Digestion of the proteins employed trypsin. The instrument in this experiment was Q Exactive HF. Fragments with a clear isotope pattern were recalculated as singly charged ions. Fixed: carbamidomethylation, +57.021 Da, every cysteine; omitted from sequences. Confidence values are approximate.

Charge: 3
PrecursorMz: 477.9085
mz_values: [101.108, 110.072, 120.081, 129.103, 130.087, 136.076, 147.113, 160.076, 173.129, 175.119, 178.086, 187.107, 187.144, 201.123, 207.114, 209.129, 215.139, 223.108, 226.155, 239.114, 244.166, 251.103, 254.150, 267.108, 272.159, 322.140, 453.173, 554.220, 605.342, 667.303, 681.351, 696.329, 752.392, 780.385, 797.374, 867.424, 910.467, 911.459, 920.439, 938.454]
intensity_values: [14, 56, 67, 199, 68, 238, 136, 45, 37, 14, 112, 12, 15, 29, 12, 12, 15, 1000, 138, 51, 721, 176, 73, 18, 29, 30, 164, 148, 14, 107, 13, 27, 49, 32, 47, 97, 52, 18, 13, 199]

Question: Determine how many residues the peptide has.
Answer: 13 residues long.

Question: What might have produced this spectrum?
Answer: SYASIITHEADPK
Estimated probability: 99%

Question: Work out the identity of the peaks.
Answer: 147.113: y1, 244.166: y2, 696.329: y6, 797.374: y7, 910.467: y8, 251.103: b2, 322.140: b3, 129.103: y1-H2O, 130.087: y1-NH3, 226.155: y2-H2O, 223.108: a2, 173.129: internal SI-CO, 187.144: internal IT-CO, 201.123: internal SI, 215.139: internal IT, 239.114: internal TH, 254.150: internal ASI-H2O, 267.108: internal HE, 272.159: internal ASI, 453.173: internal HEAD, 101.108: Imm-K, 110.072: Imm-H, 136.076: Imm-Y

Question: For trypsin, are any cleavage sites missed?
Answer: No missed cleavages.